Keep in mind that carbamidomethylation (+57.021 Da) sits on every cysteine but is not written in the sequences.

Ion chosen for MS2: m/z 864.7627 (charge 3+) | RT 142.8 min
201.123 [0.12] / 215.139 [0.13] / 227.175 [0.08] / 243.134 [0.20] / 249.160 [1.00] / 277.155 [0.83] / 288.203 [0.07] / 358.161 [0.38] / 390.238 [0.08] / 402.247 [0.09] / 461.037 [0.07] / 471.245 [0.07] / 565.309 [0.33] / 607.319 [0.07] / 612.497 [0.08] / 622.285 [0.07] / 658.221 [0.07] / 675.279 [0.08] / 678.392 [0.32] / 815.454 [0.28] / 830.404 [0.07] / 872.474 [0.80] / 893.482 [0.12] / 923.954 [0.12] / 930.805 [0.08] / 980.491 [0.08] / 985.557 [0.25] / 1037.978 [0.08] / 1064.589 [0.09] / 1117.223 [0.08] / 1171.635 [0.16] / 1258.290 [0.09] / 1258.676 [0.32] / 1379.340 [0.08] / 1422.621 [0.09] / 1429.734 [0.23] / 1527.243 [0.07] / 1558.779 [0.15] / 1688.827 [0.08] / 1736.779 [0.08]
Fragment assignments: 288.203 is y2 +LR; 402.247 is y3 +N; 565.309 is y4 +Y; 678.392 is y5 +I; 815.454 is y6 +H; 872.474 is y7 +G; 985.557 is y8 +L; 1171.635 is y9 +W; 1258.676 is y10 +S; 1429.734 is y12 +GN; 1558.779 is y13 +E; 277.155 is b2 +YL; 390.238 is b3 +L; 249.160 is a2; 215.139 is internal-LE-CO; 227.175 is internal-LL; 243.134 is internal-LE; 358.161 is internal-LED; 471.245 is internal-LLED
ID: YLLEDIGTEEGNSWLGHIYNLR
Confidence: 99%
Also possible: none
Elemental formula: C117H174N30O37; Calculated monoisotopic mass: 2591.2656 Da; Precursor mass error: +0.3 ppm; Matched intensity: 77%; Bond coverage: 13 of 21; Source protein: Interferon-induced protein with tetratricopeptide repeats 1-like (LOC115590993, A0A671URK2); Protein positions: 34-55; Observed mass: 2591.266 Da; Order taken from the database: Y1-L2, E4-E9, G11-N12, L21-R22

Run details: This one is from Sparus aurata. Digestion of the proteins employed trypsin. Instrument used: Q Exactive.